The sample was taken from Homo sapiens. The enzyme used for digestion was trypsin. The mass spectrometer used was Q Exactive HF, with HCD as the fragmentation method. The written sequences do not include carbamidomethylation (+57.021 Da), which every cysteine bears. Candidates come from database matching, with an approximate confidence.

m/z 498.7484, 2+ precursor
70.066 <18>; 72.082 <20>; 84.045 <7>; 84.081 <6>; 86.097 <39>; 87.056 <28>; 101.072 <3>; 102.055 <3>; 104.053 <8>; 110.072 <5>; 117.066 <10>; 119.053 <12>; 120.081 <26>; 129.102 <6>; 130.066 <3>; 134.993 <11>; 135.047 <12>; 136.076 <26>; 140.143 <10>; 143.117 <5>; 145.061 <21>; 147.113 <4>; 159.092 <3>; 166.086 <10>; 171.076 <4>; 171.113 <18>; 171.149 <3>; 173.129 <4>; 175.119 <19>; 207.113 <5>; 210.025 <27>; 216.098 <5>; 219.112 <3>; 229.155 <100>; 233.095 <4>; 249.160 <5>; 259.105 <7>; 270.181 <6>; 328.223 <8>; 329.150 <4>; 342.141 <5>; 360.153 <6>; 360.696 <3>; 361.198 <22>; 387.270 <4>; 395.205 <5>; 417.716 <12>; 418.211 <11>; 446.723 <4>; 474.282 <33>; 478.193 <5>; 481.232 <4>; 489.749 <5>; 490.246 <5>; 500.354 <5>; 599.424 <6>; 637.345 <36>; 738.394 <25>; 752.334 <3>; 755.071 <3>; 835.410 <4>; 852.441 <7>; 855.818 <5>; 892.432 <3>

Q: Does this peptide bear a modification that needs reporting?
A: None to report.

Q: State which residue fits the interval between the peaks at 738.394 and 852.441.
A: Observed 114.047, residue mass 114.043, matched to asparagine (N).

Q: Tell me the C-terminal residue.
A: Residue: arginine (R).

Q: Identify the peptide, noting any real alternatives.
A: SGNTYLWR (prob. 0.99)

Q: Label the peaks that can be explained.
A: 86.097 immonium L/I, 87.056 immonium N, 117.066 a2, 136.076 immonium Y, 145.061 b2, 159.092 immonium W, 175.119 y1, 216.098 int. NT, 259.105 b3, 342.141 b4-H2O, 360.153 b4, 360.696 y5-H2O++, 361.198 y2, 417.716 y6-H2O++, 418.211 y6-NH3++, 446.723 y7-NH3++, 474.282 y3, 637.345 y4, 738.394 y5, 835.410 y6-NH3, 852.441 y6, 892.432 y7-NH3

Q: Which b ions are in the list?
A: b2, b3 and b4.